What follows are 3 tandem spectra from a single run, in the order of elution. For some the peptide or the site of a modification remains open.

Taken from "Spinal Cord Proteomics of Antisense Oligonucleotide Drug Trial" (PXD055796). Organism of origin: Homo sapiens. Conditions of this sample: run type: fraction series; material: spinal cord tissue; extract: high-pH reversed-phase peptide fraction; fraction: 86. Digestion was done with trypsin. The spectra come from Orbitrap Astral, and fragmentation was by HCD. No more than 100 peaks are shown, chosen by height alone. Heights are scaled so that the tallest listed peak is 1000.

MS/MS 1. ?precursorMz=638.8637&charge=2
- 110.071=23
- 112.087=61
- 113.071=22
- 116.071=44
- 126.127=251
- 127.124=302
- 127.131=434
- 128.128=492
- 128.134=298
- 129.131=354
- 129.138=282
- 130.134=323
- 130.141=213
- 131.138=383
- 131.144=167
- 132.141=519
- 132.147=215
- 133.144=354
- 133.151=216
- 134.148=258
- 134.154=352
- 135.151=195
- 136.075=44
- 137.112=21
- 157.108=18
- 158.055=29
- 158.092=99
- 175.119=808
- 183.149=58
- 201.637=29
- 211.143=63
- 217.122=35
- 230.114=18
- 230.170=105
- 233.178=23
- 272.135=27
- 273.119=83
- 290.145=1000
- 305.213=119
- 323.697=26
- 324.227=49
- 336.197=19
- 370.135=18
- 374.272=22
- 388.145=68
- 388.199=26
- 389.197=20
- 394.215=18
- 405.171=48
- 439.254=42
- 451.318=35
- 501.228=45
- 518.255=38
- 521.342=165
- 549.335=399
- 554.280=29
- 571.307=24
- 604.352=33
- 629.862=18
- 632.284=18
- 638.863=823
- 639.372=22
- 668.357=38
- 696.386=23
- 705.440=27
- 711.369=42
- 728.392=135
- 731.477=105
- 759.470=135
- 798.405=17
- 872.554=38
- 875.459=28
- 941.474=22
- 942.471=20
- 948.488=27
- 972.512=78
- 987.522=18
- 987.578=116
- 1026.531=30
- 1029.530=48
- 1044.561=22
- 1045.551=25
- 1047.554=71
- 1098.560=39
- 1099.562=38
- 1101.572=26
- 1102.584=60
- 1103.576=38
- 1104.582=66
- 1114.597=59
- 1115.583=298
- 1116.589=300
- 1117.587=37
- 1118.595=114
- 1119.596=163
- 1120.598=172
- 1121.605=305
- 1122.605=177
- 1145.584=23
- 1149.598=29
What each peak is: 175.119 y1, 290.145 y2, 405.171 y3, 518.255 y4, 728.392 y6, 875.459 y7, 549.335 b2, 759.470 b4, 872.554 b5, 987.578 b6, 157.108 y1-H2O, 158.092 y1-NH3, 272.135 y2-H2O, 273.119 y2-NH3, 388.145 y3-NH3, 501.228 y4-NH3, 711.369 y6-NH3, 374.272 a1, 521.342 a2, 731.477 a4, 629.862 precursor-H2O 2+, 638.863 precursor 2+, 183.149 internal-PI-CO, 211.143 internal-PI, 324.227 internal-PII, 439.254 internal-PIID, 554.280 internal-PIIDD, 112.087 imm. R-NH3, 305.213 tag ion, 126.127 reporter ion, 127.124 reporter ion, 127.131 reporter ion, 128.128 reporter ion, 128.134 reporter ion, 129.131 reporter ion, 129.138 reporter ion, 130.134 reporter ion, 130.141 reporter ion, 131.138 reporter ion, 131.144 reporter ion, 132.141 reporter ion, 132.147 reporter ion, 133.144 reporter ion, 133.151 reporter ion, 134.148 reporter ion, 134.154 reporter ion, 135.151 reporter ion
Possible identities: {"[TMTpro]-PFPIIDDR": "99%"}
Intensity explained: 77%; Peptide ends: one end was not made by the enzyme; Order taken from the database: P3-I4

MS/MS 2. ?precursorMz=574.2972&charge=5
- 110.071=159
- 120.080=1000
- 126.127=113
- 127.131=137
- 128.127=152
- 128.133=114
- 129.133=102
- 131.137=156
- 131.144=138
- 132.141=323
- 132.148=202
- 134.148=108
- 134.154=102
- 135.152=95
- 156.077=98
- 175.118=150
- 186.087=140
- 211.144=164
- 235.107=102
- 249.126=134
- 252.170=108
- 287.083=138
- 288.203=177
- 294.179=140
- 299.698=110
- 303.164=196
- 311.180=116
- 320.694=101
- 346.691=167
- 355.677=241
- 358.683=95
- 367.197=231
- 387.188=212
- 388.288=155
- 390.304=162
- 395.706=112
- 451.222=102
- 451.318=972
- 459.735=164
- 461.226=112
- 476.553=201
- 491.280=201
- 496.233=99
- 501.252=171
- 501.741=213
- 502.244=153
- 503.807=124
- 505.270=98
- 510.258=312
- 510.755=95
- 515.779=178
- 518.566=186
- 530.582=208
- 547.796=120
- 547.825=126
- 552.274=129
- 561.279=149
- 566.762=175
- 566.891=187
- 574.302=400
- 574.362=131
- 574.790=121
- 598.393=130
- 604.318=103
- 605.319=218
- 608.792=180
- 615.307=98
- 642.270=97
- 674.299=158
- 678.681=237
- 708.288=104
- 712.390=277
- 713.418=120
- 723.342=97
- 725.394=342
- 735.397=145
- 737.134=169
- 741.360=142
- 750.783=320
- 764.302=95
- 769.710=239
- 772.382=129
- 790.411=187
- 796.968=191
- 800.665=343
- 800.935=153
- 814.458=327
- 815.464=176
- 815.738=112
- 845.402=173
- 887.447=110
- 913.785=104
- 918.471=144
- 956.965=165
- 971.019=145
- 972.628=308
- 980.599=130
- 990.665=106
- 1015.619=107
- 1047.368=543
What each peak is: 451.318 y1, 598.393 y2, 299.698 y2 2+, 713.418 y3, 814.458 y4, 491.280 b2, 605.319 b3, 790.411 b5, 918.471 b6, 503.807 y6-H2O 2+, 547.796 y7-NH3 2+, 772.382 b5-H2O, 120.080 imm. F, 126.127 reporter ion, 127.131 reporter ion, 128.127 reporter ion, 128.133 reporter ion, 129.133 reporter ion, 131.137 reporter ion, 131.144 reporter ion, 132.141 reporter ion, 132.148 reporter ion, 134.148 reporter ion, 134.154 reporter ion, 135.152 reporter ion, 815.464 y4 isotope
Possible identities: {"[TMTpro]-GENQGQTFTC[Carbamidomethyl]GSALSPITDFK[TMTpro] selected as M+1": "90%"}
Intensity explained: 31%; Order taken from the database: G1-E2, Q4-G5, T7-I17

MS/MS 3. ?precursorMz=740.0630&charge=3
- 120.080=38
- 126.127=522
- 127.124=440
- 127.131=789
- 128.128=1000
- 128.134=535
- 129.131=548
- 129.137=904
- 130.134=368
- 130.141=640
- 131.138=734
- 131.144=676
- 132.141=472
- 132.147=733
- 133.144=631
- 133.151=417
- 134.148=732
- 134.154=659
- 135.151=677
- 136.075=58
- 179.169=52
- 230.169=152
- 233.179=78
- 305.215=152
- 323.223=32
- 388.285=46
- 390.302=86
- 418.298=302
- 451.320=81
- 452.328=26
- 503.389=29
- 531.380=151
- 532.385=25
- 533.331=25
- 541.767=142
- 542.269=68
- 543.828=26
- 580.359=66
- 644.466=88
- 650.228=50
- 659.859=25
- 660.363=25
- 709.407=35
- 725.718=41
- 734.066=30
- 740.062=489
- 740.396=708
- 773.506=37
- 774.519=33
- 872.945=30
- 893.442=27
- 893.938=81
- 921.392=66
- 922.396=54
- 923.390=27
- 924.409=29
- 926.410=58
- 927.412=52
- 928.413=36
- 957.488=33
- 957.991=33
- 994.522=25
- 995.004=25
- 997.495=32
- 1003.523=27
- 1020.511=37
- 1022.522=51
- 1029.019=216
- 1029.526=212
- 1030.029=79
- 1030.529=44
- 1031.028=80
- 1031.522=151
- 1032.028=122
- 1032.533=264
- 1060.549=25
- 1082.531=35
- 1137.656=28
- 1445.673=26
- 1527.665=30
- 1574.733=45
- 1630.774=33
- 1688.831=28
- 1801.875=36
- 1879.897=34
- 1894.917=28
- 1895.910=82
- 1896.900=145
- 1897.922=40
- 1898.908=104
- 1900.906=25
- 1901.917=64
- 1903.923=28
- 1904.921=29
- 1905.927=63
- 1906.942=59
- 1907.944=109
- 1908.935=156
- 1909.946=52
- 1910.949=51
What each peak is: nothing assigned
Possible identities: not identified